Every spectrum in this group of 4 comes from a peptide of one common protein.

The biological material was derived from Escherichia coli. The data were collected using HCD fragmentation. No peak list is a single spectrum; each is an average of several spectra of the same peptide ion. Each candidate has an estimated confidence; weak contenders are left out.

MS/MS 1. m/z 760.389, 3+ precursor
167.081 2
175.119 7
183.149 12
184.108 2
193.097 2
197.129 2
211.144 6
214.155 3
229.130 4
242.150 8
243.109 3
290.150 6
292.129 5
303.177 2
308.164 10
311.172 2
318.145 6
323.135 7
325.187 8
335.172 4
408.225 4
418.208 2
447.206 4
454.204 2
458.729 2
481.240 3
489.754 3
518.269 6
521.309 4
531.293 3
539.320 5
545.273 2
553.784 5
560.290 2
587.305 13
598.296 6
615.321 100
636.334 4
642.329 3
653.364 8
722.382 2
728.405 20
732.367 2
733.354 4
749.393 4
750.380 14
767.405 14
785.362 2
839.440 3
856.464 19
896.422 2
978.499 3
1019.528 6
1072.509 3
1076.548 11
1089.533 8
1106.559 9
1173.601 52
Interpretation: PINTLNNPNQPGYQIPSQQR (confident)
Fragment annotation:
167.081 2 ?
175.119 7 y1
183.149 12 a2
184.108 2 ?
193.097 2 ?
197.129 2 ?
211.144 6 b2
214.155 3 internal QI-CO
229.130 4 ?
242.150 8 internal QI
243.109 3 internal NQ
290.150 6 ?
292.129 5 internal YQ
303.177 2 y2
308.164 10 y5^2+
311.172 2 ?
318.145 6 internal PGY
323.135 7 ?
325.187 8 b3
335.172 4 ?
408.225 4 b4-H2O
418.208 2 ?
447.206 4 ?
454.204 2 internal NPNQ
458.729 2 ?
481.240 3 ?
489.754 3 ?
518.269 6 y4
521.309 4 b5-H2O
531.293 3 ?
539.320 5 b5
545.273 2 ?
553.784 5 ?
560.290 2 ?
587.305 13 y10^2+
598.296 6 y5-NH3
615.321 100 y5
636.334 4 b6-NH3
642.329 3 y11-H2O^2+
653.364 8 b6
722.382 2 ?
728.405 20 y6
732.367 2 ?
733.354 4 ?
749.393 4 b7-H2O
750.380 14 b7-NH3
767.405 14 b7
785.362 2 ?
839.440 3 y7-NH3
856.464 19 y7
896.422 2 ?
978.499 3 b9
1019.528 6 y8
1072.509 3 ?
1076.548 11 y9
1089.533 8 b10-NH3
1106.559 9 b10
1173.601 52 y10

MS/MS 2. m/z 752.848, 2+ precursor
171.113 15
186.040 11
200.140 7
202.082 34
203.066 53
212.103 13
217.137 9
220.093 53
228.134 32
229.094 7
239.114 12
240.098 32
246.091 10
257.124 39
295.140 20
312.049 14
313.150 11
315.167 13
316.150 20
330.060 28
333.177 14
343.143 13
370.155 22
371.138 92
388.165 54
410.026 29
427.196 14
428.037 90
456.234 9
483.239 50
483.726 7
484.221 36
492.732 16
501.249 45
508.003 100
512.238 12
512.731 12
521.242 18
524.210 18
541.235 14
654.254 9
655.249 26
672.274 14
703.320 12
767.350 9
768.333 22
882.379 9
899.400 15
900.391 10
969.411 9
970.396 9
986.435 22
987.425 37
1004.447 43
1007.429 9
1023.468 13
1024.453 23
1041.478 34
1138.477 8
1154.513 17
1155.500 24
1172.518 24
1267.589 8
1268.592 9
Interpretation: QQMLPNTNGGMLNS (confident)
Fragment annotation:
171.113 15 ?
186.040 11 ?
200.140 7 internal LN-CO
202.082 34 y2-H2O
203.066 53 y2-NH3
212.103 13 internal PN
217.137 9 ?
220.093 53 y2
228.134 32 internal LN
229.094 7 internal NGG
239.114 12 b2-H2O
240.098 32 b2-NH3
246.091 10 internal GGM
257.124 39 b2
295.140 20 internal PNT-H2O
312.049 14 ?
313.150 11 internal PNT
315.167 13 y3-H2O
316.150 20 y3-NH3
330.060 28 ?
333.177 14 y3
343.143 13 ?
370.155 22 b3-H2O
371.138 92 b3-NH3
388.165 54 b3
410.026 29 ?
427.196 14 internal PNTN
428.037 90 ?
456.234 9 internal MLPN
483.239 50 b4-H2O
483.726 7 ?
484.221 36 b4-NH3
492.732 16 ?
501.249 45 b4
508.003 100 ?
512.238 12 ?
512.731 12 ?
521.242 18 y5
524.210 18 ?
541.235 14 internal PNTNGG
654.254 9 ?
655.249 26 ?
672.274 14 ?
703.320 12 ?
767.350 9 ?
768.333 22 ?
882.379 9 ?
899.400 15 ?
900.391 10 ?
969.411 9 ?
970.396 9 ?
986.435 22 y10-H2O
987.425 37 y10-NH3
1004.447 43 y10
1007.429 9 ?
1023.468 13 b10-H2O
1024.453 23 b10-NH3
1041.478 34 b10
1138.477 8 ?
1154.513 17 b11-H2O
1155.500 24 b11-NH3
1172.518 24 b11
1267.589 8 b12-H2O
1268.592 9 b12-H2O M+1

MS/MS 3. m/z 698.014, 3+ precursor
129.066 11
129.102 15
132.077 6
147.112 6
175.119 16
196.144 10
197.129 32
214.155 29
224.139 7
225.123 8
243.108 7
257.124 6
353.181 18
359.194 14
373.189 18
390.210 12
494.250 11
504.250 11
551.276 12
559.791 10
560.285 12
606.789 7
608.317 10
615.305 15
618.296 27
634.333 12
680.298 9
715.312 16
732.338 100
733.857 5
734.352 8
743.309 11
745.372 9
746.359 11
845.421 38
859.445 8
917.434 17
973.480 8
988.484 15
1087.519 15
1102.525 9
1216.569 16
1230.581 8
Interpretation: QLQQQHLENQINNNSQR (confident)
Fragment annotation:
129.066 11 ?
129.102 15 ?
132.077 6 ?
147.112 6 ?
175.119 16 y1
196.144 10 ?
197.129 32 ?
214.155 29 a2
224.139 7 b2-H2O
225.123 8 b2-NH3
243.108 7 internal NQ
257.124 6 internal QQ
353.181 18 b3-NH3
359.194 14 ?
373.189 18 ?
390.210 12 y3
494.250 11 b8-H2O^2+
504.250 11 y4
551.276 12 b9-H2O^2+
559.791 10 ?
560.285 12 b9^2+
606.789 7 ?
608.317 10 b5-H2O
615.305 15 b10-H2O^2+
618.296 27 y5
634.333 12 ?
680.298 9 ?
715.312 16 y6-NH3
732.338 100 y6
733.857 5 y12^2+
734.352 8 y12^2+ M+1
743.309 11 ?
745.372 9 b6-H2O
746.359 11 b6-NH3
845.421 38 y7
859.445 8 b7-NH3
917.434 17 y15-NH3^2+
973.480 8 y8
988.484 15 b8-NH3
1087.519 15 y9
1102.525 9 b9-NH3
1216.569 16 y10
1230.581 8 b10-NH3

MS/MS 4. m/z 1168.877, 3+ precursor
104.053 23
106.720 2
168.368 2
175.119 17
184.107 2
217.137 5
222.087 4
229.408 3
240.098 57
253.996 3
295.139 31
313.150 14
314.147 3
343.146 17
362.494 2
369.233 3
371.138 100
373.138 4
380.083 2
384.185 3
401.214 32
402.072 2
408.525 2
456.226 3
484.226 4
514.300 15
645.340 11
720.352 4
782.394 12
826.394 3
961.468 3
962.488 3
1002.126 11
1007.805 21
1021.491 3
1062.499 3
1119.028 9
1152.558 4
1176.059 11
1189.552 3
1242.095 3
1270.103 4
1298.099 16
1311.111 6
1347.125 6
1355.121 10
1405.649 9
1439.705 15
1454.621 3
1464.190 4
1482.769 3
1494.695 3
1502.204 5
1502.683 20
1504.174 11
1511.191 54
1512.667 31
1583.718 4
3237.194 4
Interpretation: Q(pyro)QMLPNTNGGMLNSNRNPDSSLNQQHMLPER (confident)
Fragment annotation:
104.053 23 imm. M
106.720 2 ?
168.368 2 ?
175.119 17 y1
184.107 2 ?
217.137 5 ?
222.087 4 b2-H2O
229.408 3 ?
240.098 57 b2
253.996 3 ?
295.139 31 internal PNT-H2O
313.150 14 internal PNT
314.147 3 ?
343.146 17 a3
362.494 2 ?
369.233 3 ?
371.138 100 b3
373.138 4 ?
380.083 2 ?
384.185 3 y3-NH3
401.214 32 y3
402.072 2 ?
408.525 2 ?
456.226 3 a4
484.226 4 b4
514.300 15 y4
645.340 11 y5
720.352 4 y12^2+
782.394 12 y6
826.394 3 y14^2+
961.468 3 y16^2+
962.488 3 ?
1002.126 11 ?
1007.805 21 ?
1021.491 3 y8-NH3
1062.499 3 ?
1119.028 9 y19^2+
1152.558 4 y9
1176.059 11 ?
1189.552 3 ?
1242.095 3 ?
1270.103 4 ?
1298.099 16 b24^2+
1311.111 6 ?
1347.125 6 ?
1355.121 10 y24^2+
1405.649 9 y25^2+
1439.705 15 y12
1454.621 3 ?
1464.190 4 ?
1482.769 3 ?
1494.695 3 ?
1502.204 5 y27-H2O^2+
1502.683 20 y27-NH3^2+
1504.174 11 ?
1511.191 54 y27^2+
1512.667 31 ?
1583.718 4 b15
3237.194 4 ?

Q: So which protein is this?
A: Uncharacterized protein YhhA (yhhA, P0ADX7).

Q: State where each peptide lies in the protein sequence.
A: PINTLNNPNQPGYQIPSQQR (19-38), QLQQQHLENQINNNSQR (63-79), QQMLPNTNGGMLNS (93-106), QQMLPNTNGGMLNSNRNPDSSLNQQHMLPER (93-123).

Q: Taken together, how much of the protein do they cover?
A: Out of 146 residues, 68; that is 47%.